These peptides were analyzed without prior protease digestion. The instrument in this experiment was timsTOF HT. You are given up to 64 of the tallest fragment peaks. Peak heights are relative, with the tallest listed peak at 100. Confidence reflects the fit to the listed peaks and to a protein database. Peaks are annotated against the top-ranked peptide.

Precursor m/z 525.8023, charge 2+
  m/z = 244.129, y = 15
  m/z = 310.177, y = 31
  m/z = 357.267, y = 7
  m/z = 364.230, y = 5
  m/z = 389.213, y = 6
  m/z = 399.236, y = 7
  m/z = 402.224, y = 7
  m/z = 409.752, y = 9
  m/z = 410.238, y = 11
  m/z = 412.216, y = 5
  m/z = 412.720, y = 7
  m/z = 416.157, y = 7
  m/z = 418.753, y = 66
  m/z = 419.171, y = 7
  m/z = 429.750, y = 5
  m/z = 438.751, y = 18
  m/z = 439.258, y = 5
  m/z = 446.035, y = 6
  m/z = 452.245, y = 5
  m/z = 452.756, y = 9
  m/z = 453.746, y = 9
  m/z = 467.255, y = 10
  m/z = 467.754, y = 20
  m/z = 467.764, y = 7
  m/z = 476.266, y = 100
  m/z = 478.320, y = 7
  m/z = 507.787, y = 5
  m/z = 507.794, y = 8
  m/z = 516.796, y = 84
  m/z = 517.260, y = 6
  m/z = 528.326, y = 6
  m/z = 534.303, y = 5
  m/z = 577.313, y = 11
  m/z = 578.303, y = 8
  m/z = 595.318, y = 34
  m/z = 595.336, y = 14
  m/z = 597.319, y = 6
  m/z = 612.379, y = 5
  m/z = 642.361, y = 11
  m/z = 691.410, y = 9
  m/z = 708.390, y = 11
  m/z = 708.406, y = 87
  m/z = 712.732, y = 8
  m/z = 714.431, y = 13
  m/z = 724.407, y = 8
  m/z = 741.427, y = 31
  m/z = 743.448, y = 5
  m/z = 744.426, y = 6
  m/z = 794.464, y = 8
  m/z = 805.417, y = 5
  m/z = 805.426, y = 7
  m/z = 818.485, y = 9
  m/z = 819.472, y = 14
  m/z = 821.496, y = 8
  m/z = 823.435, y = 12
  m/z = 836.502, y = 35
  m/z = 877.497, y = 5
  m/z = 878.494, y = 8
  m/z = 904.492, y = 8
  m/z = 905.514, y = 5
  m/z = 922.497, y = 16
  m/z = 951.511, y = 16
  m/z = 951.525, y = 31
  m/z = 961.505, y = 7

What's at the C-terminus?
Lysine, symbol K.

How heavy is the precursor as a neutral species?
Neutral mass: 1049.590 Da; formula: (m/z − 1.00728) × 2.

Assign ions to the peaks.
310.177 [y2 +YK] | 595.318 [y4 +RE] | 708.406 [y5 +I] | 836.502 [y6 +K] | 418.753 [y6^2] | 951.525 [y7 +D] | 476.266 [y7^2] | 612.379 [b5] | 741.427 [b6 +E] | 904.492 [b7 +Y] | 452.756 [b7^2] | 577.313 [y4-18] | 578.303 [y4-17] | 818.485 [y6-18] | 819.472 [y6-17] | 409.752 [y6-18^2] | 410.238 [y6-17^2] | 467.255 [y7-18^2] | 467.754 [y7-17^2] | 439.258 [b4-17] | 724.407 [b6-17] | 516.796 [prec-18^2] | 244.129 [internal DK] | 399.236 [internal IRE]

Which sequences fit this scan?
VDKIREYK (99%)

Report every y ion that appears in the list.
y2, y4, y5, y6 and y7.